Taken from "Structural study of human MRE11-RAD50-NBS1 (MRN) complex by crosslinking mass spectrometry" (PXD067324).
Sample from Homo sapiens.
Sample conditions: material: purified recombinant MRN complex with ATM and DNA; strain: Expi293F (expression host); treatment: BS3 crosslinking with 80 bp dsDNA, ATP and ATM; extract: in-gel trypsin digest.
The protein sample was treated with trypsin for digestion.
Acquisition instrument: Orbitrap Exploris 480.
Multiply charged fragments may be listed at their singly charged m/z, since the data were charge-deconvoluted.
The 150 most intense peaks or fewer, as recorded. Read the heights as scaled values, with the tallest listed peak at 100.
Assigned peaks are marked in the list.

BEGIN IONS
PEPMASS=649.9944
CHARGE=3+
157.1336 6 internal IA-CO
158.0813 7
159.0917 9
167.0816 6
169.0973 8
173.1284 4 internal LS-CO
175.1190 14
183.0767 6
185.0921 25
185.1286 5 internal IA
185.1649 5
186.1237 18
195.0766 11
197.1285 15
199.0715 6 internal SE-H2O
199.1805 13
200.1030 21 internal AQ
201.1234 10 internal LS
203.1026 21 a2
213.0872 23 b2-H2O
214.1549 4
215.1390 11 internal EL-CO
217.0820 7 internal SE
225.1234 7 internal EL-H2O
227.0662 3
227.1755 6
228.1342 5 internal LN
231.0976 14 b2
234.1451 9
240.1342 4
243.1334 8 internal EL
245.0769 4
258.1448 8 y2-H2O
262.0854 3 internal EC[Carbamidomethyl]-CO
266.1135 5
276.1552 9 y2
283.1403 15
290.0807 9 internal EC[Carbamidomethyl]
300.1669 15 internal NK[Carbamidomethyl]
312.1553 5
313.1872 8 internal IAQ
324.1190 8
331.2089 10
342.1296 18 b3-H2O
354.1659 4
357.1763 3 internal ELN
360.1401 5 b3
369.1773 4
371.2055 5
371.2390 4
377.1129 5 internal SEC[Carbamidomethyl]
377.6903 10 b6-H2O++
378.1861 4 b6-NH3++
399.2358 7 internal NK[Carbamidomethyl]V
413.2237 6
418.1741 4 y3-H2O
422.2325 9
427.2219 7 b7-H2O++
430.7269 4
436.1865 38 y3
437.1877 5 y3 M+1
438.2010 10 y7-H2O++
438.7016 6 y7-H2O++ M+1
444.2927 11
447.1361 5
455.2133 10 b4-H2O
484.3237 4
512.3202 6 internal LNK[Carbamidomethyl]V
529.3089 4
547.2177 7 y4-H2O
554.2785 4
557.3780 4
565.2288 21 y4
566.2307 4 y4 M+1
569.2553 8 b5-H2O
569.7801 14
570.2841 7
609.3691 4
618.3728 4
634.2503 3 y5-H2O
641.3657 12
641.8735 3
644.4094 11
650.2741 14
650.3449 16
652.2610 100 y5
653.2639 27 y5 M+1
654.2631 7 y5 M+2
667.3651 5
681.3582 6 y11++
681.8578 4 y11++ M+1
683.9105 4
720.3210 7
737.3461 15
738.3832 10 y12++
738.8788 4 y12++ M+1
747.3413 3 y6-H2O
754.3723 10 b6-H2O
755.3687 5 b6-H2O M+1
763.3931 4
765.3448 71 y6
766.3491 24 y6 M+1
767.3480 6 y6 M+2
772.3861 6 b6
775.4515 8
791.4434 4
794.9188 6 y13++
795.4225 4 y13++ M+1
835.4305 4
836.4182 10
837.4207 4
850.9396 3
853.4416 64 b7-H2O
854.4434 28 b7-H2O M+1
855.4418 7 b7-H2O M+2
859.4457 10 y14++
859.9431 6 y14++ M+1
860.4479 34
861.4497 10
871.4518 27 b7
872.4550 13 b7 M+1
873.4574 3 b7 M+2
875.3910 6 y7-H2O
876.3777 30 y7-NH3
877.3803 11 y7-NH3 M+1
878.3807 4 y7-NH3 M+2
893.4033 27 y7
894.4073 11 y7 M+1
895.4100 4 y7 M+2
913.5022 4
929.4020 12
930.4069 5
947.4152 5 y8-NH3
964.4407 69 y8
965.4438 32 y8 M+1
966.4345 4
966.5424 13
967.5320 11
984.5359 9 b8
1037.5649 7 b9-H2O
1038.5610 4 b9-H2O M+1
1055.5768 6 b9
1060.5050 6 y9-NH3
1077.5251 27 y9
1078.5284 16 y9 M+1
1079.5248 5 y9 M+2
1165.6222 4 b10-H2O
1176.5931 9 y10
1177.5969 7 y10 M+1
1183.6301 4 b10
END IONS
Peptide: ETELNK[Carbamidomethyl]VIAQLSEC[Carbamidomethyl]EK [90%]
Calculated mass: 1946.9619 Da; Mass error: -0.3 ppm; Share of listed intensity explained: 69%; Bond coverage: 13 of 15; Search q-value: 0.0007; Protein match: DNA repair protein RAD50 (RAD50, Q92878); Position in protein: 977-992; Measured neutral mass: 1946.961 Da